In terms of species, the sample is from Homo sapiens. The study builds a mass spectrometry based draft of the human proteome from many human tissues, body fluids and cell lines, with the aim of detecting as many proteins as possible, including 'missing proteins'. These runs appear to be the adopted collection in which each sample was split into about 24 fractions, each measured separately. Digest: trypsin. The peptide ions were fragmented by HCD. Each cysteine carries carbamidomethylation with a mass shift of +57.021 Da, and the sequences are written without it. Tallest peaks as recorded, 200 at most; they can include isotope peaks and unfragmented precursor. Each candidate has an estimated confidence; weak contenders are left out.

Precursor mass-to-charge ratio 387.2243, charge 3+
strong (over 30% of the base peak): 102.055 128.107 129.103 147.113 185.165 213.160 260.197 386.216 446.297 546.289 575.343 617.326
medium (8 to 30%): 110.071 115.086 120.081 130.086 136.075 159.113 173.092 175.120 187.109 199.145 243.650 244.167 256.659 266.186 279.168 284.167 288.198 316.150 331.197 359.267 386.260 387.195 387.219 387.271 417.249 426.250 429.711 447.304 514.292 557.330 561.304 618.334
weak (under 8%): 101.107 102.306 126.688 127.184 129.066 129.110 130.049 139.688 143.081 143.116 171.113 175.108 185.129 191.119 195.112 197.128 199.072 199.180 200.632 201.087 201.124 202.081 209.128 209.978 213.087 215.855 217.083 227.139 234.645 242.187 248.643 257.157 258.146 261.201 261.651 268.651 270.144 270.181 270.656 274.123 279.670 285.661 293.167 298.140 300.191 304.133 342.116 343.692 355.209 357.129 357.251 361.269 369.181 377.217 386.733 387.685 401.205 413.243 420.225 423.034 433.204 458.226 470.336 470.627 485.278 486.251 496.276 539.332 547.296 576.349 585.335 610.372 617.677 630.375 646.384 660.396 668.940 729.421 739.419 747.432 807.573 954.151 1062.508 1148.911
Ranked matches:
#1 [Acetyl]-LKETAESVLK, probability 99%
Mods: acetylation on the N-terminus; Formula: C51H90N12O18; Calculated mass: 1158.6496 Da; Precursor error: +1.3 ppm; Share of listed intensity explained: 44%; Backbone bonds with an ion: 7 of 9; Protein: Heat shock 70 kDa protein 4 (HSPA4, P34932); Neutral mass: 1158.651 Da
Fragment ions: 147.113 is y_1 +K, 260.197 is y_2 +L, 359.267 is y_3 +V, 446.297 is y_4 +S, 575.343 is y_5 +E, 646.384 is y_6 +A, 747.432 is y_7 +T, 413.243 is b_3 +[Acetyl]-LKE, 514.292 is b_4 +T, 585.335 is b_5 +A, 293.167 is b_5++, 401.205 is b_7++ +ES, 129.103 is y_1-H2O, 130.086 is y_1-NH3, 242.187 is y_2-H2O, 557.330 is y_5-H2O, 279.168 is y_5-H2O++, 729.421 is y_7-H2O, 266.186 is b_2-H2O, 496.276 is b_4-H2O, 248.643 is b_4-H2O++, 284.167 is b_5-H2O++, 128.107 is a_1, 298.140 is internal ESV-H2O, 300.191 is internal SVL, 316.150 is internal ESV, 101.107 is Imm-K, 102.055 is Imm-E, 129.110 is a_1 isotope, 261.201 is y_2 isotope, 279.670 is y_5-H2O++ isotope, 447.304 is y_4 isotope, 576.349 is y_5 isotope